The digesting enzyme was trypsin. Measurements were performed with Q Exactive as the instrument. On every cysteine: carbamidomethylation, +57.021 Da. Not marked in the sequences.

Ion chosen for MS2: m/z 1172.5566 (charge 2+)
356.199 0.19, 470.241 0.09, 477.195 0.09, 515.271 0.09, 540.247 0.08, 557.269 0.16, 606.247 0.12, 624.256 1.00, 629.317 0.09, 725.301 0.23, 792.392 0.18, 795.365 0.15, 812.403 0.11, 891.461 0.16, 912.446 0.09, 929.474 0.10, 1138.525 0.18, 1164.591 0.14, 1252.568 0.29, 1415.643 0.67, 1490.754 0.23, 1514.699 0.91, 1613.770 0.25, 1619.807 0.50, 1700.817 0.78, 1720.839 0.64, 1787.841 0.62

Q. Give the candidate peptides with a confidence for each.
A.
1) NLQNSSSVVYNKGVETPESYE - confident, 99%

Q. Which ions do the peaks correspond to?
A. 356.20 b(3), 470.24 b(4), 540.25 b(5)-NH3, 557.27 b(5), 606.25 y(5)-H2O, 624.26 y(5), 725.30 y(6), 812.40 b(8)-H2O, 912.45 b(9)-NH3, 929.47 b(9), 1138.53 y(10), 1252.57 y(11), 1415.64 y(12), 1490.75 b(14), 1514.70 y(13), 1613.77 y(14), 1619.81 b(15), 1700.82 y(15), 1720.84 b(16), 1787.84 y(16)

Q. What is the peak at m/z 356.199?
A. The identity of the m/z 356.199 peak is b(3): the first 3 residues (NLQ), charge 1+.

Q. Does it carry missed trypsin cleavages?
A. The peptide has 1, after K12.

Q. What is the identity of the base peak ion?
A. The peak at m/z 624.256 comes from y(5), that is, the last 5 residues (PESYE), charge 1+.